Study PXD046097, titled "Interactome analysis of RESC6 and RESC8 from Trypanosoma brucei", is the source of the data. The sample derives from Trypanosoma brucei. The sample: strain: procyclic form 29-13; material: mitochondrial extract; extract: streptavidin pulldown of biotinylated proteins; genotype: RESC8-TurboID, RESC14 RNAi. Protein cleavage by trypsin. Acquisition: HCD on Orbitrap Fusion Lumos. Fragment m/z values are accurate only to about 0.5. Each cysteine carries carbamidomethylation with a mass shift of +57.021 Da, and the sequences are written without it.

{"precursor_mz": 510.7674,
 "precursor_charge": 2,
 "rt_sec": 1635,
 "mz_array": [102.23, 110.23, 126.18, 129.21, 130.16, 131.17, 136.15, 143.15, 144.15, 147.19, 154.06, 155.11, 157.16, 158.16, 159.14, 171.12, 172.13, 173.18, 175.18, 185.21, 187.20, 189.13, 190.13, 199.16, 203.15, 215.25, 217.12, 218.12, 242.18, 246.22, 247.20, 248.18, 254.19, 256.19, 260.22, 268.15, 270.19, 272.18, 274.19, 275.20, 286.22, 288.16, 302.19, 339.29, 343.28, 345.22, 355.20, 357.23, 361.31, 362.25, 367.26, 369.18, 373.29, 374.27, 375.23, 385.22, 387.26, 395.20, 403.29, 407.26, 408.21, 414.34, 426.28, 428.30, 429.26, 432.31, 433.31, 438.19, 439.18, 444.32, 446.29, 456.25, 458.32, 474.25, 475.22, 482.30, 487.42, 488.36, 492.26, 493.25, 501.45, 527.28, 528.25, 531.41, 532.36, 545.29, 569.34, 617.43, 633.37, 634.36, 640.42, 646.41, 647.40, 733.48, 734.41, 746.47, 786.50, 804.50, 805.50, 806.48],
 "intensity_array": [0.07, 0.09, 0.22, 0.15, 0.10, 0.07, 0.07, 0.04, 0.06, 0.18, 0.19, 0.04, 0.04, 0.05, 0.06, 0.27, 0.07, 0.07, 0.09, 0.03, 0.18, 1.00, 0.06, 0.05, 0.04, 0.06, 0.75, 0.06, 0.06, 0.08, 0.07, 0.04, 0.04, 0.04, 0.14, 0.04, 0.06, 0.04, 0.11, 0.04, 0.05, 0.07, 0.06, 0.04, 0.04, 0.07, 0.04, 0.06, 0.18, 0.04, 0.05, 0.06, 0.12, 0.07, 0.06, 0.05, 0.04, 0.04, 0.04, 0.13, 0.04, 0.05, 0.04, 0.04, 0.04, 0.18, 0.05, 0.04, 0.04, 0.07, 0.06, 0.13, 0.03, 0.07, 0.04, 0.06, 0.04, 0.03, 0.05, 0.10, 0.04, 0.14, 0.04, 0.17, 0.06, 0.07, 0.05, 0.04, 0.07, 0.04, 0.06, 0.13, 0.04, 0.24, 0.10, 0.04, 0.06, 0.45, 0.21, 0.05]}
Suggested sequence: SEASDVATIK (prob. 0.99)
Modified residues: none | Calculated mass: 1019.5135 Da | Matched intensity: 47% | Backbone bonds with an ion: 7 of 9 | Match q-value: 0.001 | Source protein: RING-type domain-containing protein (Tb10.61.0560, Q387T9)
Assigned peaks:
129.21 → y1-H2O
147.19 → y1
189.13 → a2
199.16 → b2-H2O
217.12 → b2
260.22 → y2 or a3
270.19 → b3-H2O
288.16 → b3
343.28 → y3-H2O
357.23 → b4-H2O
361.31 → y3
362.25 → y3 M+1
414.34 → y4-H2O
432.31 → y4
433.31 → y4 M+1
531.41 → y5
532.36 → y5 M+1
646.41 → y6
647.40 → y6 M+1
733.48 → y7
734.41 → y7 M+1
786.50 → y8-H2O
804.50 → y8
805.50 → y8 M+1